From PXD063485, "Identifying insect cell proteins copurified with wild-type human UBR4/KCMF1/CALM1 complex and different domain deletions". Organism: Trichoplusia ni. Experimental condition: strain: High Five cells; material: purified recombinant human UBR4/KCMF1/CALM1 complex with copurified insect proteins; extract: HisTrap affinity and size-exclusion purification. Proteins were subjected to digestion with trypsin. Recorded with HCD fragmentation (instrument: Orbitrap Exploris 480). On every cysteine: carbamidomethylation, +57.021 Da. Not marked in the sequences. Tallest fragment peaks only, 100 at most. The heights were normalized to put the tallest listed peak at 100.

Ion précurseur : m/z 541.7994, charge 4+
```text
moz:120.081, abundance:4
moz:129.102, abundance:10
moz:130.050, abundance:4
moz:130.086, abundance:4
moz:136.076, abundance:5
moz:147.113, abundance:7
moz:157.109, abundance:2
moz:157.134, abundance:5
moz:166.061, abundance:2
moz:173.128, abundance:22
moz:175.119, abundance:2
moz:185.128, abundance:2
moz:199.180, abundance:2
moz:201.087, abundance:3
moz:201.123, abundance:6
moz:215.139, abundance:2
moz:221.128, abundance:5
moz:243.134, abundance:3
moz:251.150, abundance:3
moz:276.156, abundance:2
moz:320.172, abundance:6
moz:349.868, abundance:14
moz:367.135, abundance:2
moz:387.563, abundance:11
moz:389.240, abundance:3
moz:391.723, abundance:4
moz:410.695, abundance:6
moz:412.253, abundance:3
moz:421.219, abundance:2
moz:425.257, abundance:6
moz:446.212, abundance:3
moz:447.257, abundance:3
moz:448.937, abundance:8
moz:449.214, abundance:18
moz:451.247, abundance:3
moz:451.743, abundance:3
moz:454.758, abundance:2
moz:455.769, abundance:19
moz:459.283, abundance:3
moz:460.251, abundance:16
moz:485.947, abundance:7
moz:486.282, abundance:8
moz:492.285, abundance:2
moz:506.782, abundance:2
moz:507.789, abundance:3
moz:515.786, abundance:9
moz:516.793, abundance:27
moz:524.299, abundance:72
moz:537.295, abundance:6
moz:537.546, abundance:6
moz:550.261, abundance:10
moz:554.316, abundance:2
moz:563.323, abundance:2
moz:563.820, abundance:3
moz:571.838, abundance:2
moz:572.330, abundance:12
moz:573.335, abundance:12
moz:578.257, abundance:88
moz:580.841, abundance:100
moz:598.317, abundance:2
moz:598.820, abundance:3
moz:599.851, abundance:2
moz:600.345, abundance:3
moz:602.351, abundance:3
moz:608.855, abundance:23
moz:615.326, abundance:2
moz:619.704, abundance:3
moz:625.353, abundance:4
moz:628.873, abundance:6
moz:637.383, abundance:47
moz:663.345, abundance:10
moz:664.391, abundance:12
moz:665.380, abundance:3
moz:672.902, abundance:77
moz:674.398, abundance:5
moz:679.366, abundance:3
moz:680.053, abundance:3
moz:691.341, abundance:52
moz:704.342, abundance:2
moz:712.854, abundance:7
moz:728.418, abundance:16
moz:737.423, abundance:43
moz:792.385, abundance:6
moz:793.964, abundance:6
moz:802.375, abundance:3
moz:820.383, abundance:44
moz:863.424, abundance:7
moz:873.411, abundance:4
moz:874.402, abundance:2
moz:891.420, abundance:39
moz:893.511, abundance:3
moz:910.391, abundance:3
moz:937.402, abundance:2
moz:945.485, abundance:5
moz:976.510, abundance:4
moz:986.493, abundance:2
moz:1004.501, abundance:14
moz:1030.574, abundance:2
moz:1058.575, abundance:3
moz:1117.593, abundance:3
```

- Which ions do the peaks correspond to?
  129.102 (y1-H2O); 130.086 (y1-NH3); 136.076 (Y immonium); 147.113 (y1); 157.134 (int AI-CO); 173.128 (int SL-CO); 185.128 (int AI); 201.087 (int EA); 201.123 (int SL); 215.139 (int EL-CO); 243.134 (int EL); 251.150 (int IH); 320.172 (b2); 349.868 (y8³⁺); 387.563 (y9³⁺); 410.695 (b6²⁺); 412.253 (y6²⁺); 421.219 (a3); 425.257 (y10³⁺); 446.212 (b7²⁺); 447.257 (y7-NH3²⁺); 448.937 (y11³⁺); 449.214 (b3); 455.769 (y7²⁺); 515.786 (y8-NH3²⁺); 524.299 (y8²⁺); 537.295 (precursor-H2O⁴⁺); 537.546 (precursor-NH3⁴⁺); 550.261 (a4); 554.316 (y4); 571.838 (y9-H2O²⁺); 572.330 (y9-NH3²⁺); 578.257 (b4); 580.841 (y9²⁺); 628.873 (y10-NH3²⁺); 637.383 (y10²⁺); 663.345 (a5); 664.391 (y11-NH3²⁺); 672.902 (y11²⁺); 691.341 (b5); 728.418 (y12-H2O²⁺); 737.423 (y12²⁺); 792.385 (a6); 793.964 (y13²⁺); 802.375 (b6-H2O); 820.383 (b6); 863.424 (a7); 873.411 (b7-H2O); 891.420 (b7); 893.511 (y7-NH3); 976.510 (a8); 986.493 (b8-H2O); 1004.501 (b8); 1030.574 (y8-NH3); 1117.593 (b9)

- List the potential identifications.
  1. RYEELEAIIHSLRNHRK | very strong, 99%

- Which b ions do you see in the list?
  b2, b3, b4, b5, b6, b7, b8 and b9.

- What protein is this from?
  Eukaryotic translation initiation factor 3 subunit C (LOC113503061, A0A7E5WK01), residues 50 to 66.

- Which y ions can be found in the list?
  y1, y4, y6, y7, y8, y9, y10, y11, y12 and y13.